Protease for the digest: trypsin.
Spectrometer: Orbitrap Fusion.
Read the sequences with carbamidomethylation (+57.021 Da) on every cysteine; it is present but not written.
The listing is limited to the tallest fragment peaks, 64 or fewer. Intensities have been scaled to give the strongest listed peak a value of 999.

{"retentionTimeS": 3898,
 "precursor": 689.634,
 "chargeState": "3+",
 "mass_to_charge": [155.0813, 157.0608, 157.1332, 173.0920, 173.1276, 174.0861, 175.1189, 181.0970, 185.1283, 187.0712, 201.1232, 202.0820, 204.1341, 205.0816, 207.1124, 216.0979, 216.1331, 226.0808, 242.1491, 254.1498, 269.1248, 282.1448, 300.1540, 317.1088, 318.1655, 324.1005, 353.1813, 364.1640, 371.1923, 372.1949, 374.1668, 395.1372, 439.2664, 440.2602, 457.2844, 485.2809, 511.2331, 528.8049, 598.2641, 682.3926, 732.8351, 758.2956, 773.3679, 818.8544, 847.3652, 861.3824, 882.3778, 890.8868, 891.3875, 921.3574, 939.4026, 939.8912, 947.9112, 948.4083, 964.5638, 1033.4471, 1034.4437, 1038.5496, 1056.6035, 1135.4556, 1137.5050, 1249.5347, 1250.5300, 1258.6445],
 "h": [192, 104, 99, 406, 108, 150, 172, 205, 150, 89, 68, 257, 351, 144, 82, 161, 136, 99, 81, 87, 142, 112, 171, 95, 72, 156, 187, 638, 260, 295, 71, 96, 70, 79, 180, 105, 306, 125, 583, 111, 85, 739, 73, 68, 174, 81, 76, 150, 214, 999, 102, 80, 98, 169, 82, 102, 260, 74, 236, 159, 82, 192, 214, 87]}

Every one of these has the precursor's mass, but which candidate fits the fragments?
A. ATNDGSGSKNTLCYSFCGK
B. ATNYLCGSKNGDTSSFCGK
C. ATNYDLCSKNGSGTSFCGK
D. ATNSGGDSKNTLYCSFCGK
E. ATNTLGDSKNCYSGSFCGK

D.

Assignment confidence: 0.99
Peak identities: 921.3574 y7, 758.2956 y6, 364.1640 y3, 598.2641 y5, 173.0920 b2, 204.1341 y2, 511.2331 y4, 1034.4437 y8, 202.0820 internal-NS, 1250.5300 y10 isotope, 891.3875 y16(2+) isotope, 155.0813 b2-18, 1249.5347 y10, 847.3652 y15(2+), 948.4083 y17(2+) isotope, 216.0979 internal-TN, 324.1005 internal-YC, 890.8868 y16(2+), 174.0861 internal-NS-28, 269.1248 b3-18, 216.1331 internal-SK, 939.4026 y17-17(2+), 1033.4471 b11, 947.9112 y17(2+), 395.1372 internal-CSF, 317.1088 internal-SGGD, 732.8351 y12(2+), 882.3778 y16-17(2+), 374.1668 b4, 818.8544 y14(2+)